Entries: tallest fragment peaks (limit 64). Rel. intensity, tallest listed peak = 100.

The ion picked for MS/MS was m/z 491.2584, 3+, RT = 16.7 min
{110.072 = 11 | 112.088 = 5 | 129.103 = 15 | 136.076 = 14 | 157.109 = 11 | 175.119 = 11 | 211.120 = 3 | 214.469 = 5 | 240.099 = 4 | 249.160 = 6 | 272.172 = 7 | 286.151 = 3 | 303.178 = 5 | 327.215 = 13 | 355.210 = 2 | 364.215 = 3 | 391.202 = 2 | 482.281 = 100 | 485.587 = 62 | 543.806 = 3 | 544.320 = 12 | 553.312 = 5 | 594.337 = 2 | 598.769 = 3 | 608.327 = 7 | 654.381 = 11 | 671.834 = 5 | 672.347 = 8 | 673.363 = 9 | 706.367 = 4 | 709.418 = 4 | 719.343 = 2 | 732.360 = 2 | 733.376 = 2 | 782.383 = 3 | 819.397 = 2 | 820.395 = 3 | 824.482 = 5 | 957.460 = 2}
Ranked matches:
  QQEREKELQQR [0.99]
Formula: C59H102N22O22
Error: -0.4 ppm
Explained intensity: 37%
Backbone bonds with an ion: 6 of 10
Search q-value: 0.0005
Neutral mass: 1470.753 Da
Order taken from the database: R4-K6, L8-Q9
Peaks accounted for: [(112.088, "immonium R-NH3"), (157.109, "y1-H2O"), (175.119, "y1"), (240.099, "b2-NH3"), (286.151, "y2-NH3"), (303.178, "y2"), (391.202, "b6-H2O++"), (485.587, "precursor-NH3+++"), (543.806, "y8++"), (544.320, "y4"), (608.327, "y9++"), (673.363, "y5"), (782.383, "b6-NH3")]

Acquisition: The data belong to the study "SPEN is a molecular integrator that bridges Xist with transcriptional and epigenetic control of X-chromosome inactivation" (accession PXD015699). Sample from Mus musculus. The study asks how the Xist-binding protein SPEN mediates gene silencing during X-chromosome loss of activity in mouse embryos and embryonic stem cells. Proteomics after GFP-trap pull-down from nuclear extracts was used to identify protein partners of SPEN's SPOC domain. The sample: material: nuclear extract; extract: GFP-trap immunoprecipitate. Protease used: trypsin. Instrument used: Q Exactive HF-X. Fragmentation used: HCD.